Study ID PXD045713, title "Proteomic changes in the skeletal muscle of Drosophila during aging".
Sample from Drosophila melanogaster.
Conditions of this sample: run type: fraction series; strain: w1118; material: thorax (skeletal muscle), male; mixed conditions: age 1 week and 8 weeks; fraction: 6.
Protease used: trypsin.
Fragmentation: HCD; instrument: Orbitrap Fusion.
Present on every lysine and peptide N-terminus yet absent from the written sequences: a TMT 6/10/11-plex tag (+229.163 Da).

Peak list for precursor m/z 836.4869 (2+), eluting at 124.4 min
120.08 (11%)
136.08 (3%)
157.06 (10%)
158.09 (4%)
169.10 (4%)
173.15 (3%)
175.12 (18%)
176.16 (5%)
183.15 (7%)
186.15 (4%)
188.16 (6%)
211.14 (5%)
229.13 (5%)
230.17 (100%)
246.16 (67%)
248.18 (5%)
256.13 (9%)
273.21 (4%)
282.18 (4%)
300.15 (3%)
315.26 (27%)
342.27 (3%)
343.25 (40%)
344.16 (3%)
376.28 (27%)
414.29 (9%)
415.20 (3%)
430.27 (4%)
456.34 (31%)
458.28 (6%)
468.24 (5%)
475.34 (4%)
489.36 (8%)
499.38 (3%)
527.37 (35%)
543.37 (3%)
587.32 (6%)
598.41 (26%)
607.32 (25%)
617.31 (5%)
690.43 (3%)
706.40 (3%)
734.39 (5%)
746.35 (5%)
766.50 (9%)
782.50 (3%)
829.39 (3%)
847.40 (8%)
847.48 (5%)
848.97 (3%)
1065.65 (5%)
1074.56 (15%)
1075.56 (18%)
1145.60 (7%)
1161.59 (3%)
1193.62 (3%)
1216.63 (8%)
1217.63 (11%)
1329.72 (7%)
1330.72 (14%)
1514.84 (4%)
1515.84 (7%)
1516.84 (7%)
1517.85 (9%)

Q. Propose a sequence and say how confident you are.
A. ILAAPALADFVDAR (confidence 99%)

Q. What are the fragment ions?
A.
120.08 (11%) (Imm-F)
136.08 (3%) (unknown)
157.06 (10%) (unknown)
158.09 (4%) (y1-17)
169.10 (4%) (int(AP))
173.15 (3%) (unknown)
175.12 (18%) (y1)
176.16 (5%) (unknown)
183.15 (7%) (unknown)
186.15 (4%) (unknown)
188.16 (6%) (unknown)
211.14 (5%) (unknown)
229.13 (5%) (y2-17)
230.17 (100%) (intact tag)
246.16 (67%) (y2)
248.18 (5%) (unknown)
256.13 (9%) (unknown)
273.21 (4%) (unknown)
282.18 (4%) (int(PAL))
300.15 (3%) (int(LAD))
315.26 (27%) (a1)
342.27 (3%) (unknown)
343.25 (40%) (b1)
344.16 (3%) (y3-17)
376.28 (27%) (unknown)
414.29 (9%) (unknown)
415.20 (3%) (unknown)
430.27 (4%) (unknown)
456.34 (31%) (b2)
458.28 (6%) (unknown)
468.24 (5%) (int(PALAD))
475.34 (4%) (unknown)
489.36 (8%) (unknown)
499.38 (3%) (a3)
527.37 (35%) (b3)
543.37 (3%) (unknown)
587.32 (6%) (unknown)
598.41 (26%) (b4)
607.32 (25%) (y5)
617.31 (5%) (unknown)
690.43 (3%) (unknown)
706.40 (3%) (unknown)
734.39 (5%) (unknown)
746.35 (5%) (unknown)
766.50 (9%) (b6)
782.50 (3%) (unknown)
829.39 (3%) (unknown)
847.40 (8%) (unknown)
847.48 (5%) (unknown)
848.97 (3%) (unknown)
1065.65 (5%) (b9)
1074.56 (15%) (y10)
1075.56 (18%) (y10 M+1)
1145.60 (7%) (y11)
1161.59 (3%) (unknown)
1193.62 (3%) (unknown)
1216.63 (8%) (y12)
1217.63 (11%) (y12 M+1)
1329.72 (7%) (y13)
1330.72 (14%) (unknown)
1514.84 (4%) (unknown)
1515.84 (7%) (unknown)
1516.84 (7%) (unknown)
1517.85 (9%) (unknown)

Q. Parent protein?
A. Klaroid protein (koi, A0A0B4KEE4), residues 556 to 569 (other genes whose proteins hold it: 1).

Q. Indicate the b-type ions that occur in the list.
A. b1, b2, b3, b4, b6 and b9.